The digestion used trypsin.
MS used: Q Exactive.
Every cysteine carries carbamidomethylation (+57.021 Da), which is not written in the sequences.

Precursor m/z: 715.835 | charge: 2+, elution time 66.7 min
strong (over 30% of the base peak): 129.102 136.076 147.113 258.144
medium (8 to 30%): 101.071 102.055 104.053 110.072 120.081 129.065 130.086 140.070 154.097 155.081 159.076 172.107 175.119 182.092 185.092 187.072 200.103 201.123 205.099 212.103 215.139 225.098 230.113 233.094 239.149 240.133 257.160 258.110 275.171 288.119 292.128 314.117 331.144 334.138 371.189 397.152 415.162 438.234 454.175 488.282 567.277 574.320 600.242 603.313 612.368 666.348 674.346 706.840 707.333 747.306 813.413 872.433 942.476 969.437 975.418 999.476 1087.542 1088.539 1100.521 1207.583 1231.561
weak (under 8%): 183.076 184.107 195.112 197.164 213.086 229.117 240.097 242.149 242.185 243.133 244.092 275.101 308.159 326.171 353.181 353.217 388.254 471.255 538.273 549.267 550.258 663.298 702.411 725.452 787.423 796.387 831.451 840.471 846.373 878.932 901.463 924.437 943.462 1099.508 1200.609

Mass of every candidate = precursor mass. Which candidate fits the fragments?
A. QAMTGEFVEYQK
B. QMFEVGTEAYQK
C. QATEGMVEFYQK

Answer: A
Totals of matched b and y ions: 11 for A, 4 for B and 7 for C.

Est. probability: 0.99
Labelled peaks: a1 101.07, imm. E 102.06, imm. M 104.05, imm. F 120.08, y1-H2O 129.10, y1-NH3 130.09, imm. Y 136.08, y1 147.11, TG internal 159.08, a2 172.11, b2-H2O 182.09, b2-NH3 183.08, GE internal 187.07, b2 200.10, VE-CO internal 201.12, MT-CO internal 205.10, VE internal 229.12, MT internal 233.09, y2-H2O 257.16, y2-NH3 258.14, y2 275.17, TGE internal 288.12, YQ internal 292.13, b3-NH3 314.12, b3 331.14, GEF internal 334.14, b4-NH3 415.16, y3 438.23, y4-H2O 549.27, y4 567.28, b6-H2O 600.24, y5 666.35, b7-H2O 747.31, y6-NH3 796.39, y6 813.41, b8-H2O 846.37, y7-H2O 924.44, b9-H2O 975.42, y8 999.48, y9 1100.52, y10 1231.56
Likely interfering peptide: QTLGENIADNGGLK (2+), giving b2 230.11, y5 488.28, y6 603.31, y7 674.35, y11 1087.54